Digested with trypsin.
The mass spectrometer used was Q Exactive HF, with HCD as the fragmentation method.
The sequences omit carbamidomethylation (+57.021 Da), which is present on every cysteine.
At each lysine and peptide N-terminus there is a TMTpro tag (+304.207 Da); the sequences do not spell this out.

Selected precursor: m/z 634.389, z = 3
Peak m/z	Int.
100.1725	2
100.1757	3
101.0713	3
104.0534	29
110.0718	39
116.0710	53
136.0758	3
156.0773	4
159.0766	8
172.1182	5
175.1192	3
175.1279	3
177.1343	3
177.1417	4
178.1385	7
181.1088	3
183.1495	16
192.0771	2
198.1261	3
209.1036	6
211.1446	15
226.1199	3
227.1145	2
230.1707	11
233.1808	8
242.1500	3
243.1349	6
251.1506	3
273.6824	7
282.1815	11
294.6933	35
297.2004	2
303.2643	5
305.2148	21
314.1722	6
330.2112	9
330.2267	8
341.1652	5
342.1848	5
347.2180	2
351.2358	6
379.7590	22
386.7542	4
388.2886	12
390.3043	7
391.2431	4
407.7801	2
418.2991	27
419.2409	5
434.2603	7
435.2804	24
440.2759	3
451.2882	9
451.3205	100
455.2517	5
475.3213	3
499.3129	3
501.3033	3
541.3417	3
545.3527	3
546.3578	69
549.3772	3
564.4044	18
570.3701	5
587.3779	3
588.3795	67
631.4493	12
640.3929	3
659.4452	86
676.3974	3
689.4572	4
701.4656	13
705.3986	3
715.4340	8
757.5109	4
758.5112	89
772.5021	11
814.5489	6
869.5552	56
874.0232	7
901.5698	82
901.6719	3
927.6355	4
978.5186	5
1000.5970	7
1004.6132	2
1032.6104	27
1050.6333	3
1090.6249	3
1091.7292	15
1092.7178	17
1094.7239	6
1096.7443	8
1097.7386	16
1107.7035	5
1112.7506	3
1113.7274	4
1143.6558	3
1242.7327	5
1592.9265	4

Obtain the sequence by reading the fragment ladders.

Precursor m/z 634.389 at 3+ works out to 1900.145 Da neutral mass.

y series, reading in from the C-terminus, initial value water plus a proton (19.018):
y1 451.3205: +432.3027 = K(+304.21)
y2 588.3795: +137.0590 = H
y4 772.5021: +184.1226 = possibly A + L/I
y5 869.5552: +97.0531 = P
y6 1000.5970: +131.0418 = M
y7 1143.6558: +143.0588 = E(+14.02)
Whole peptide (MH+) minus the last y ion: 757.50 = an open gap

Reading from the N-terminal end, the b series starts at a proton (1.007):
b1 418.2991: +417.2918 = L/I with the terminal +304.21
b2 546.3578: +128.0587 = Q
b3 659.4452: +113.0874 = L/I
b4 758.5112: +99.0660 = V
b5 901.5698: +143.0586 = E(+14.02)
b6 1032.6104: +131.0406 = M

So far the sequence reads LQLVE(me)MP<gap 184.1226>HK, with masses in place of the unread parts. L = Leu or Ile.

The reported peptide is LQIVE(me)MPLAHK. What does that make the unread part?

184.1226 Da is LA, whose residues add up to 184.121.
Peptide mass: 1900.147 Da (calculated).

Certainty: 90%
Peak labels:
immonium Q	101.0713
immonium M	104.0534
immonium H	110.0718
internal AH-CO	181.1088
internal PL-CO	183.1495
internal AH	209.1036
internal PL	211.1446
internal QI	242.1500
internal VE(me)	243.1349
internal PLA	282.1815
y2 2+	294.6933
intact tag	305.2148
y3 2+	330.2112
internal MPL	342.1848
y4 2+	386.7542
a1	390.3043
b1	418.2991
internal PLAH	419.2409
y5 2+	435.2804
y1	451.3205
b2	546.3578
y2-H2O	570.3701
y2	588.3795
a3	631.4493
b3	659.4452
b4	758.5112
y4	772.5021
y5	869.5552
b5	901.5698
y6	1000.5970
a6	1004.6132
b6	1032.6104
y7	1143.6558